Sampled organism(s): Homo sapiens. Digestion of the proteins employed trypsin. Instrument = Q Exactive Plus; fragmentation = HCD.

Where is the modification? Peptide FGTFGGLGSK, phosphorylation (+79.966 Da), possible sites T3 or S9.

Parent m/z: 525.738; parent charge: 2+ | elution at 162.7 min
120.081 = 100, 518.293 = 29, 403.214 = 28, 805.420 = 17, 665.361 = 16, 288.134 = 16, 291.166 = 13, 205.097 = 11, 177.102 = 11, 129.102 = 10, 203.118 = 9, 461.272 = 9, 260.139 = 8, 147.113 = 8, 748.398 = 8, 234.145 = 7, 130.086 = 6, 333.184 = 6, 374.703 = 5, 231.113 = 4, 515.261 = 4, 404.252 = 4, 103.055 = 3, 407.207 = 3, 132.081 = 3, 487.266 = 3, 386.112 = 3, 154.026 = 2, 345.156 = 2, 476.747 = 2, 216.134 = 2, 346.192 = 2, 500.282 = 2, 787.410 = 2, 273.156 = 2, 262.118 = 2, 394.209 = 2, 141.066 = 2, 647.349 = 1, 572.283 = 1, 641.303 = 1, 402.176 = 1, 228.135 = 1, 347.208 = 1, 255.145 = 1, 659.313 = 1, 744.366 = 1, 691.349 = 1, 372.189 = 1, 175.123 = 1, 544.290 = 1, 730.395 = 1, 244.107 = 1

T3 accounts for y3 at 291.166, y6 at 518.293 and y7 at 665.361, which S9 cannot do. The site is T3, and the peptide is written FGT(+79.97)FGGLGSK.

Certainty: 0.99
Assigned peaks: immonium F (120.08), y1-H2O (129.10), y1-NH3 (130.09), y1 (147.11), a2 (177.10), b2 (205.10), y2-H2O (216.13), GGL internal (228.14), y2 (234.15), FGG internal (262.12), y3-H2O (273.16), b3-H3PO4 (288.13), y3 (291.17), y7^2 (333.18), y8-H3PO4^2 (374.70), b3 (386.11), y9-H3PO4^2 (403.21), y4 (404.25), y5 (461.27), parent-H3PO4^2 (476.75), y6-H2O (500.28), y6 (518.29), y7-H2O (647.35), y7 (665.36), y8-H3PO4 (748.40), y9-H3PO4 (805.42)